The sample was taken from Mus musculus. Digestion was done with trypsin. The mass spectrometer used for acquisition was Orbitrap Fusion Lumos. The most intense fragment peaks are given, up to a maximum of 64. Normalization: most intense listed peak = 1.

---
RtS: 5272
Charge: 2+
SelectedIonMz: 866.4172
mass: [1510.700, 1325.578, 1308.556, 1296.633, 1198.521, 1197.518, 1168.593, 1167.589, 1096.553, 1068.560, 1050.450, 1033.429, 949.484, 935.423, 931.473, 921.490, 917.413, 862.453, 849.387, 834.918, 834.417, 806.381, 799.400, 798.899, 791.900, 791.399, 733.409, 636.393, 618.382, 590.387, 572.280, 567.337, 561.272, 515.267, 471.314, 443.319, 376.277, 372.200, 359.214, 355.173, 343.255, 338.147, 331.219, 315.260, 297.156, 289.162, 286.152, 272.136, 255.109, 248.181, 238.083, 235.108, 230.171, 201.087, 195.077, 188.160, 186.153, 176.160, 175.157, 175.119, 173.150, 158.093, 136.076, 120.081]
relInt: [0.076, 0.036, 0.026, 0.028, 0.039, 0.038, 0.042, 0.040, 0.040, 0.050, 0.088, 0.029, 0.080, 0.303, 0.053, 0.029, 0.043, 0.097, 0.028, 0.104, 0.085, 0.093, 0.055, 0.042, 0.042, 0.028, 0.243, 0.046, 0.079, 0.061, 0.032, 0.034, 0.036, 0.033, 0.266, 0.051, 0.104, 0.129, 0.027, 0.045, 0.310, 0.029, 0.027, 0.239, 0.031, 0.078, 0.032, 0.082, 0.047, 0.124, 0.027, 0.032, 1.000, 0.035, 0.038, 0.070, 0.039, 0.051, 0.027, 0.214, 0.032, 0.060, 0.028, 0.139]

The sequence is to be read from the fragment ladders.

The precursor, m/z 866.4172 with charge state 2+, has neutral mass 1730.820 Da.

The b ladder begins at 1.007 (a proton) and is read from the N-terminus:
b1 343.255: +342.248 = L/I with the terminal +229.16
b2 471.314: +128.059 = Q
b3 618.382: +147.068 = F
b4 733.409: +115.027 = perhaps D
b5 862.453: +129.044 = E
b6 949.484: +87.031 = S
b7 1096.553: +147.069 = F
b8 1167.589: +71.036 = A
b9 1296.633: +129.044 = E
Step from the final b ion to the whole peptide (MH+ - H2O): 417.18 = a gap of unknown composition

These singly charged ions give only part of the sequence: [TMT6plex]-LQF[115.027 Da]ESFAE[417.18 Da]. L is written for L/I.

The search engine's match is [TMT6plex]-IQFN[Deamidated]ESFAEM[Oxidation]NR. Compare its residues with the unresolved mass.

115.027 Da is N[Deamidated], whose residues add up to 115.027.
417.18 Da is M[Oxidation]NR, whose residues add up to 417.179.
Calculated mass 1730.814 Da; observed 1730.820 Da.

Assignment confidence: 99%
Interpreted peaks: {"175.119": "y1", "289.162": "y2", "343.255": "b1", "471.314": "b2", "618.382": "b3", "733.409": "b4", "862.453": "b5", "949.484": "b6", "1096.553": "b7", "1167.589": "b8", "1296.633": "b9", "158.093": "y1-NH3", "272.136": "y2-NH3", "372.200": "y3-CH4SO", "572.280": "y5-CH4SO", "806.381": "y7-CH4SO", "935.423": "y8-CH4SO", "1050.450": "y9-CH4SO", "1197.518": "y10-CH4SO", "1325.578": "y11-CH4SO", "931.473": "b6-H2O", "315.260": "a1", "443.319": "a2", "590.387": "a3", "921.490": "a6", "1068.560": "a7", "834.417": "p-CH4SO 2+", "120.081": "imm F", "230.171": "cleaved tag", "834.918": "p-CH4SO 2+ iso1", "1168.593": "b8 iso1", "1198.521": "y10-CH4SO iso1"}